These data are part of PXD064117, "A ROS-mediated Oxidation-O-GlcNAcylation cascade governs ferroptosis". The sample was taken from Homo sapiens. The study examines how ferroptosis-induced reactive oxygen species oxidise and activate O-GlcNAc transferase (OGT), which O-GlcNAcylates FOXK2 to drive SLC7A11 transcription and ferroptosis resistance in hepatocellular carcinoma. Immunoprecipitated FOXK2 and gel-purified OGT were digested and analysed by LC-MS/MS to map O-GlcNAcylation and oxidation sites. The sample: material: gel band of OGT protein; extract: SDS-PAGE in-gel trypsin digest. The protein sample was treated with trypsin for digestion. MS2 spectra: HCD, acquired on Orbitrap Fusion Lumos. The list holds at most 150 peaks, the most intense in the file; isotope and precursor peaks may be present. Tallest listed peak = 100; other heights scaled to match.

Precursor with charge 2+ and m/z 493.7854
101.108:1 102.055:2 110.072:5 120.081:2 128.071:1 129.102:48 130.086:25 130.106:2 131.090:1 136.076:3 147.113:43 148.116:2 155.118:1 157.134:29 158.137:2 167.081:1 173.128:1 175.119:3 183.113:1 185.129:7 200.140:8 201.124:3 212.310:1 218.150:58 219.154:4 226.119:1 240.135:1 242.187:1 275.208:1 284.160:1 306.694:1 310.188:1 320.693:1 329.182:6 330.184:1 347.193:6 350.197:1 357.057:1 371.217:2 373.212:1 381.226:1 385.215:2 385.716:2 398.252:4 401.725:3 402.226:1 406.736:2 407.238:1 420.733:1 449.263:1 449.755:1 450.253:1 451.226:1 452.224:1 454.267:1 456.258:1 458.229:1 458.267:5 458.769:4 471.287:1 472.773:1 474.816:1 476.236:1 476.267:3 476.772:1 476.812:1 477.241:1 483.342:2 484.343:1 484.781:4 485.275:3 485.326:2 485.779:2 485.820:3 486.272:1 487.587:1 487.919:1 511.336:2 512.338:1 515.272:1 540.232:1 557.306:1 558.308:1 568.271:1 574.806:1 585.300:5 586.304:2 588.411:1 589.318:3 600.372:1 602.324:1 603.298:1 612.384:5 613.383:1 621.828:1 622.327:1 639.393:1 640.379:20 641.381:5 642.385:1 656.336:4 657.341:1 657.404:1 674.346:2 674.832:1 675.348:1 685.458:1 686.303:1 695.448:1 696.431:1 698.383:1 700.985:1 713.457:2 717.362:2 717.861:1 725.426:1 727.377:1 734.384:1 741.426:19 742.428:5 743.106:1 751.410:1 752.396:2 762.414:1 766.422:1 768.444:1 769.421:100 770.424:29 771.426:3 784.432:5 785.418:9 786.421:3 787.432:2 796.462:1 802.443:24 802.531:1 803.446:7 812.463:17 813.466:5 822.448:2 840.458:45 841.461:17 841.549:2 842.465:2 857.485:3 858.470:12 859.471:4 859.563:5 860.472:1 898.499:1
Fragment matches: y1 +K 147.113, y2 +A 218.150, y3 +E 347.193, y4 +E 476.236, y5 +L 589.318, y6^2 +R 373.212, y7 +G 802.443, y7^2 401.725, y8^2 +L 458.267, b2 +AL 185.129, b4 +GR 398.252, b5 +L 511.336, b6 +E 640.379, b6^2 320.693, b7 +E 769.421, b7^2 385.215, b8 +A 840.458, b8^2 420.733, y1-H2O 129.102, y1-NH3 130.086, y2-H2O 200.140, y2-NH3 201.124, y3-H2O 329.182, y4-H2O 458.229, y7-H2O 784.432, y7-NH3 785.418, y8-NH3 898.499, y8-H2O^2 449.263, y8-NH3^2 449.755, b4-NH3 381.226, b7-H2O 751.410, b7-NH3 752.396, b8-H2O 822.448, a2 157.134, a5 483.342, a6 612.384, a7 741.426, a8 812.463, parent-H2O^2 484.781, parent-NH3^2 485.275, internal-GRLE 456.258, imm(K) 101.108, imm(E) 102.055, y1-H2O 13C 130.106, y1-NH3 13C 131.090, y1 13C 148.116, a2 13C 158.137, y2 13C 219.154, y3-H2O 13C 330.184, b7^2 13C 385.716, y7^2 13C 402.226, y8-NH3^2 13C 450.253, y8^2 13C 458.769, a5 13C 484.343, parent-NH3^2 13C 485.779, b5 13C 512.338, a6 13C 613.383, b6 13C 641.381, b6 13C2 642.385, a7 13C 742.428, b7 13C 770.424, b7 13C2 771.426, y7-NH3 13C 786.421, y7 13C 803.446, a8 13C 813.466, b8 13C 841.461, b8 13C2 842.465
Possible identities:
- ALGRLEEAK [99%]
Modified residues: none | Calculated mass: 985.5556 Da | Error: +0.6 ppm | Explained intensity: 84% | Cleavages seen: 8 of 8 | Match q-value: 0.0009 | Precursor neutral mass: 985.556 Da | Order not shown by the fragments: none